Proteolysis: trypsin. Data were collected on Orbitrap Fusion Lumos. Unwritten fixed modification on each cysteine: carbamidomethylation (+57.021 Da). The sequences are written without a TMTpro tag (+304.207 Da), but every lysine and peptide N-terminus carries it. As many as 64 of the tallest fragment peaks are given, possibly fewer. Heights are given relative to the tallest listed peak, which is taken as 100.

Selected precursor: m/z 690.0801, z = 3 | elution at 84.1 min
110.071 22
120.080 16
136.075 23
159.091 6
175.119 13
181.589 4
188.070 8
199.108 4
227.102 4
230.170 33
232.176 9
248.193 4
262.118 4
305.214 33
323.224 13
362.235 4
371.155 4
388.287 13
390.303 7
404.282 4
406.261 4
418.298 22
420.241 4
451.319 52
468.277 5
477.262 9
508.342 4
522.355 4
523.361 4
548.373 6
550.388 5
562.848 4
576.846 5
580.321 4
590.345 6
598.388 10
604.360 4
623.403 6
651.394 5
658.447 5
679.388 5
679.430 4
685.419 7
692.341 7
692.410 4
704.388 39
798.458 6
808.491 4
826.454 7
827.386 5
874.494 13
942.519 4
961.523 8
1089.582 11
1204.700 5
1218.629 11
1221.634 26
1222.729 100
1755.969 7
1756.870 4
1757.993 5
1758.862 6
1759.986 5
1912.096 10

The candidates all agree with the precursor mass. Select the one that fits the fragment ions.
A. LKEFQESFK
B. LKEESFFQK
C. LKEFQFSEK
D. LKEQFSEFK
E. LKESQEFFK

LKEFQESFK, labeled A. b and y ions with a match: 8 for A, 4 for B, 5 for C, 6 for D and 6 for E.

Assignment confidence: high
Assigned peaks: 451.319 y1+, 598.388 y2+, 685.419 y3+, 942.519 y5+, 1089.582 y6+, 1218.629 y7+, 418.298 b1+, 692.410 b6++, 390.303 a1+, 120.080 imm. F, 305.214 intact tag